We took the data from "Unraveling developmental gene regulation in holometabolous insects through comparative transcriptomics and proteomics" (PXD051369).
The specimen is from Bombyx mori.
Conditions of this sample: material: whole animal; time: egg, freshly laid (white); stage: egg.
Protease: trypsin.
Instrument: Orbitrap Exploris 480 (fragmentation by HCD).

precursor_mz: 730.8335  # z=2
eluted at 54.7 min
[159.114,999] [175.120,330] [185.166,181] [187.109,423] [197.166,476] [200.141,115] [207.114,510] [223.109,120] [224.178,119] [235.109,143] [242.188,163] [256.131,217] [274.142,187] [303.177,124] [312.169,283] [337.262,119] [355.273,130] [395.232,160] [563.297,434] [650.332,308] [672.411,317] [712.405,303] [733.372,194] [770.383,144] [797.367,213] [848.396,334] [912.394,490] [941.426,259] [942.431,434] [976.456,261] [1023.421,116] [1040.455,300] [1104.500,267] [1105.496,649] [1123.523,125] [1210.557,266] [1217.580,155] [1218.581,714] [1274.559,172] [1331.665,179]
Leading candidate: SVSFQDM[+15.9949]SPQYR (high, 99%)
Mods: oxidation on M7; Molecular formula: C62H93N17O22S; Matched intensity: 47%; Bonds covered: 8 of 11; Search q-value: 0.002; Neutral mass: 1459.652 Da; Termini: one end was not made by the enzyme; Residues the ladder does not order: S1-V2, P9-Y11
What each peak is: 159.114 a2; 912.394 y7; 563.297 y4; 187.109 b2; 848.396 y7-CH4SO; 175.120 y1; 650.332 y5; 1040.455 y8; 1210.557 y10-CH4SO; 976.456 y8-CH4SO; 256.131 b3-H2O; 797.367 y6; 733.372 y6-CH4SO; 274.142 b3; 1274.559 y10; 1123.523 y9-CH4SO; 1023.421 y8-NH3